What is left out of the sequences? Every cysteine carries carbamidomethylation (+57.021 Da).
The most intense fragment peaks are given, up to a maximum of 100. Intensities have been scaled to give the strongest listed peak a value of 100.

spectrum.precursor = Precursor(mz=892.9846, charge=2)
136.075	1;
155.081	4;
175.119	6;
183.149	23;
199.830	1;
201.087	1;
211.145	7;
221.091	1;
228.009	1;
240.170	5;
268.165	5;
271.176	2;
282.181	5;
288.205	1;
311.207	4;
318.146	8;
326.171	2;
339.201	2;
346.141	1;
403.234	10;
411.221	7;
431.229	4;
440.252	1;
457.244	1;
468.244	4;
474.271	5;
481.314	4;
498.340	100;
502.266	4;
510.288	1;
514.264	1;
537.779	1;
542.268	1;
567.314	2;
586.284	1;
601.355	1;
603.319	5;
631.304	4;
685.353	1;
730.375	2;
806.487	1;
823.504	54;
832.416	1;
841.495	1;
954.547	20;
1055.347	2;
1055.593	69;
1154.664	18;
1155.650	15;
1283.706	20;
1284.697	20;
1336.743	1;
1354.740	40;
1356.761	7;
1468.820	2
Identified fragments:
  175.119 y1 +R
  288.205 y2 +L
  498.340 y4 +PI
  823.504 y7 +PID
  954.547 y8 +M
  1055.593 y9 +T
  1154.664 y10 +V
  1283.706 y11 +E
  1354.740 y12 +A
  221.091 b2 +YG
  318.146 b3 +P
  431.229 b4 +I
  502.266 b5 +A
  631.304 b6 +E
  730.375 b7 +V
  271.176 y2-NH3
  481.314 y4-NH3
  806.487 y7-NH3
  1336.743 y12-H2O
  403.234 a4
  474.271 a5
  155.081 int GP
  183.149 int PI-CO
  201.087 int AE
  211.145 int PI
  268.165 int GPI
  282.181 int PIA
  326.171 int PID
  339.201 int GPIA
  411.221 int PIAE
  510.288 int PIAEV
  136.075 imm. Y
Matches:
  YGPIAEVTMPIDPILR, probability 0.99
PTMs: none; Calculated mass: 1783.9542 Da; Bond coverage: 11 of 15; Precursor neutral mass: 1783.955 Da

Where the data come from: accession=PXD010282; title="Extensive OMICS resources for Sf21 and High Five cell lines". Species listed for the study: Spodoptera frugiperda and Trichoplusia ni. Sample conditions: strain: High Five; material: cells; extract: tryptic peptides, high pH reversed-phase prefractionated; method: MaxQuant Andromeda peak list, HCD FTMS. The proteins were cleaved with trypsin. Fragment peaks have been charge-reduced to 1+ wherever their charge could be determined.